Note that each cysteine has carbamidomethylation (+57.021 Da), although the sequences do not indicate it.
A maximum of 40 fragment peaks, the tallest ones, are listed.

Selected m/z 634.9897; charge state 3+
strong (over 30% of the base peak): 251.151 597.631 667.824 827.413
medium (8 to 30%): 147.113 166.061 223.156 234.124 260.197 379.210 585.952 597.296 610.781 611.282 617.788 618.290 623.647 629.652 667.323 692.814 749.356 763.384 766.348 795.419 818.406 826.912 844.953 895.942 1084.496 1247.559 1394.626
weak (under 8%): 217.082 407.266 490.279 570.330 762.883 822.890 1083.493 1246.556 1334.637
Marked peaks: y1+ = 147.11 | y2+ = 260.20 | y3+ = 407.27 | y4+ = 570.33 | y11++ = 762.88 | y12++ = 826.91 | y13+++ = 597.30 | b2+ = 251.15 | b3+ = 379.21 | b9++ = 617.79 | b10++ = 667.32 | y12-NH3++ = 818.41 | a2+ = 223.16
ID: LHQMEREFYVYFLK (0.99)
PTMs: none | Chemical formula: C91H131N21O22S | Precursor error: -1.3 ppm | Backbone bonds with an ion: 8 of 13 | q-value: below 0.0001 | From protein: HAUS augmin-like complex subunit 3 (HAUS3, Q68CZ6)

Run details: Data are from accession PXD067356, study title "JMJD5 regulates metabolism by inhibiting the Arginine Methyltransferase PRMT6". The study's record names Homo sapiens and Mus musculus. The sample: genotype: JMJD5 catalytically dead mutant. Proteins were subjected to digestion with trypsin. MS2 spectra: HCD, acquired on Orbitrap Fusion Lumos.